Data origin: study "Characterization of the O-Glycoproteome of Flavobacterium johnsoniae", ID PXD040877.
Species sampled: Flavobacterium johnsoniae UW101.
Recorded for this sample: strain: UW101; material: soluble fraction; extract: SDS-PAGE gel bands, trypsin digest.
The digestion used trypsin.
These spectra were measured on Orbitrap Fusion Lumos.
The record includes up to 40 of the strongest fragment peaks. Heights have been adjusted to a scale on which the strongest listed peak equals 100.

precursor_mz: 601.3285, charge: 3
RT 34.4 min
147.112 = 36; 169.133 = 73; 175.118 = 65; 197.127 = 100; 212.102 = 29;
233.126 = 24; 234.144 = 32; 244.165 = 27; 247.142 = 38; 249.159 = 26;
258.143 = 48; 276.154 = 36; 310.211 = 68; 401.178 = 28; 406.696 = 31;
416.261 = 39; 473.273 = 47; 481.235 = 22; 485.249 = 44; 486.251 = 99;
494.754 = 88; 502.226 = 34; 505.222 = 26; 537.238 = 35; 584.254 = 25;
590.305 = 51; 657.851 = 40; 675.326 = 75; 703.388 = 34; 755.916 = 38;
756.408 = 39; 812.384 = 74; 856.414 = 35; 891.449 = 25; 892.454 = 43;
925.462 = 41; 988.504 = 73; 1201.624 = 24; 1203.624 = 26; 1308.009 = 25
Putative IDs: {"KYPVLYLLHGIGGDEK": "99%"}
PTMs: none
Molecular formula: C85H132N20O23
Theoretical neutral mass: 1800.9774 Da
Error: -7.6 ppm
Share of listed intensity explained: 33%
Bonds covered: 9 of 15
Measured neutral mass: 1800.964 Da
Identified fragments:
675.326  y7
812.384  y8
310.211  int PVL
258.143  y2-18
473.273  int YPVL
925.462  y9
657.851  y12^2
755.916  y14^2
276.154  y2
147.112  y1
406.696  y8^2
505.222  y5
1201.624  y11